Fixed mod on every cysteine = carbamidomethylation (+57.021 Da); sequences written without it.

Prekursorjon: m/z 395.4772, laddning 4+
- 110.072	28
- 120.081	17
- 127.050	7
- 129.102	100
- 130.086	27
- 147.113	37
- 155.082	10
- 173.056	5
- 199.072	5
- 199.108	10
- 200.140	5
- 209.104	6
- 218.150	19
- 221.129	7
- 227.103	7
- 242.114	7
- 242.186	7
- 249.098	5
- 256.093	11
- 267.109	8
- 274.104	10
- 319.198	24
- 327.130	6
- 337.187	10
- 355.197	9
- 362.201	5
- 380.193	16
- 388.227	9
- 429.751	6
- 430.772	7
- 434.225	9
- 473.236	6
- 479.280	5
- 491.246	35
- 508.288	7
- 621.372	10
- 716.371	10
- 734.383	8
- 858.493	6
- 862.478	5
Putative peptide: IKIEHPGLSIGDTAK (firm, 99%)
PTMs: none
Error: +1.3 ppm
Intensity explained: 77%
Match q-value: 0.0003
From protein: High mobility group protein B2 (Hmgb2, P30681)
Residues: 113-127
Measured neutral mass: 1577.880 Da
Order taken from the database: I1-K2, I3-H5, P6-G7, L8-I10
Peak identities: [(110.072, "immonium H"), (129.102, "y1-H2O"), (130.086, "y1-NH3"), (147.113, "y1"), (155.082, "int(PG)"), (173.056, "int(GD)"), (200.140, "y2-H2O"), (209.104, "y4-NH3(2+)"), (218.150, "y2"), (242.186, "b2"), (249.098, "int(EH-H2O)"), (256.093, "int(GDT-H2O)"), (267.109, "int(EH)"), (274.104, "int(GDT)"), (319.198, "y3"), (355.197, "int(PGLS)"), (380.193, "int(IEH)"), (388.227, "b7(2+)"), (434.225, "y4"), (473.236, "y5-H2O"), (479.280, "b9-H2O(2+)"), (491.246, "y5"), (508.288, "int(KIEH)"), (621.372, "b5")]

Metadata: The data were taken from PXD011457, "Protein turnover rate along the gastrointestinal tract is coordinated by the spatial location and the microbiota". The specimen is from Mus musculus. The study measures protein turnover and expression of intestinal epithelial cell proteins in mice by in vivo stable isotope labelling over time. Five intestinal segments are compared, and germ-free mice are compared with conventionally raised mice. Sample conditions: fraction: SAX fraction pH 11. Proteolytic enzyme: trypsin. Spectra were acquired by HCD fragmentation.